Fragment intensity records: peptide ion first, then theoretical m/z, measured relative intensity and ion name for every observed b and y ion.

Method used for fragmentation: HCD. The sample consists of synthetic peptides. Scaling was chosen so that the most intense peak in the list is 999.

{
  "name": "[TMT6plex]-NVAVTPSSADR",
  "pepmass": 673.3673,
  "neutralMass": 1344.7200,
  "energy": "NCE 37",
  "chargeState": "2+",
  "ions": [[175.1190, 999, "y1"], [268.1272, 20, "y5^2+"], [290.1459, 30, "y2"], [344.2131, 689, "b1"], [361.1830, 30, "y3"], [443.2816, 450, "b2"], [448.2150, 40, "y4"], [514.3187, 649, "b3"], [535.2471, 20, "y5"], [613.3871, 609, "b4"], [632.2998, 310, "y6"], [714.4348, 599, "b5"], [733.3475, 210, "y7"], [832.4159, 210, "y8"], [898.5195, 60, "b7"], [903.4531, 509, "y9"], [985.5516, 40, "b8"], [1002.5214, 260, "y10"], [1056.5887, 20, "b9"], [1171.6156, 250, "b10"]]
}

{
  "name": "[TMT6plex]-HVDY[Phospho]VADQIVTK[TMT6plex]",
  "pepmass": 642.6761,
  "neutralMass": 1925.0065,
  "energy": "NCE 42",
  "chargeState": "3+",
  "ions": [[291.1659, 210, "b3^2+"], [367.2291, 180, "b1"], [376.2757, 420, "y1"], [412.6807, 999, "b4^2+"], [462.2149, 220, "b5^2+"], [466.2975, 130, "b2"], [477.3234, 589, "y2"], [497.7335, 50, "b6^2+"], [555.2469, 120, "b7^2+"], [576.3918, 589, "y3"], [581.3245, 330, "b3"], [689.4759, 130, "y4"], [824.3541, 280, "b4"], [923.4225, 100, "b5"], [994.4597, 40, "b6"], [1109.4866, 110, "b7"], [1237.5452, 20, "b8"]]
}

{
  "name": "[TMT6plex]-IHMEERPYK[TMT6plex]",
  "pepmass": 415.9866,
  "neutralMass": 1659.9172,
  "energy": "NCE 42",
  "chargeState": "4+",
  "ions": [[240.6602, 130, "b2^2+"], [306.1805, 30, "b3^2+"], [318.6996, 80, "y3^2+"], [343.2543, 999, "b1"], [370.7018, 70, "b4^2+"], [376.2757, 539, "y1"], [396.7501, 100, "y4^2+"], [435.2231, 50, "b5^2+"], [440.2307, 20, "y8^3+"], [461.2714, 170, "y5^2+"], [480.3132, 410, "b2"], [525.7927, 190, "y6^2+"], [539.3391, 190, "y2"], [591.3129, 160, "y7^2+"], [611.3537, 30, "b3"], [636.3918, 340, "y3"], [659.8424, 40, "y8^2+"], [740.3962, 20, "b4"]]
}

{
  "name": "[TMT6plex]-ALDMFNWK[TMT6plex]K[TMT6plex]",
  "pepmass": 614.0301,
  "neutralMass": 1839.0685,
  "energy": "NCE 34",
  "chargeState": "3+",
  "ions": [[301.2073, 230, "b1"], [367.2704, 70, "y2^2+"], [376.2757, 270, "y1"], [414.2914, 110, "b2"], [460.3101, 220, "y3^2+"], [517.3316, 160, "y4^2+"], [529.3184, 729, "b3"], [590.8658, 130, "y5^2+"], [656.3860, 999, "y6^2+"], [660.3588, 110, "b4"], [713.8995, 110, "y7^2+"], [732.9073, 220, "b8^2+"], [733.5336, 80, "y2"], [770.4415, 240, "y8^2+"], [807.4272, 70, "b5"], [921.4702, 90, "b6"]]
}

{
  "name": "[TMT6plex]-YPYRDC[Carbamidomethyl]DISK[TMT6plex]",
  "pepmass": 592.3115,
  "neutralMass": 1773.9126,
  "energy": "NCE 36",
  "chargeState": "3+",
  "ions": [[376.2757, 230, "y1"], [393.2336, 509, "b1"], [405.2290, 70, "b4^2+"], [462.7425, 250, "b5^2+"], [463.3078, 729, "y2"], [490.2863, 30, "b2"], [542.7578, 30, "b6^2+"], [576.3918, 719, "y3"], [600.2713, 999, "b7^2+"], [653.3496, 160, "b3"], [656.8133, 60, "b8^2+"], [691.4188, 150, "y4"], [691.8504, 659, "y9^2+"], [700.3293, 30, "b9^2+"], [851.4494, 150, "y5"], [924.4777, 30, "b5"], [966.4764, 110, "y6"], [1199.5353, 70, "b7"]]
}

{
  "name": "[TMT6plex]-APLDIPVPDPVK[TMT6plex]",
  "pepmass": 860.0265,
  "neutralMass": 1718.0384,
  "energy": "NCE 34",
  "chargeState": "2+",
  "ions": [[301.2073, 280, "b1"], [376.2757, 180, "y1"], [398.2601, 20, "b2"], [475.3441, 10, "y2"], [511.3441, 30, "b3"], [572.3969, 999, "y3"], [626.3711, 599, "b4"], [709.9265, 40, "y11^2+"], [739.4551, 280, "b5"], [784.4766, 250, "y5"], [836.5079, 30, "b6"], [883.5450, 20, "y6"], [935.5764, 100, "b7"], [980.5978, 210, "y7"], [1093.6819, 90, "y8"], [1147.6560, 220, "b9"], [1208.7089, 10, "y9"], [1343.7772, 10, "b11"], [1418.8456, 50, "y11"]]
}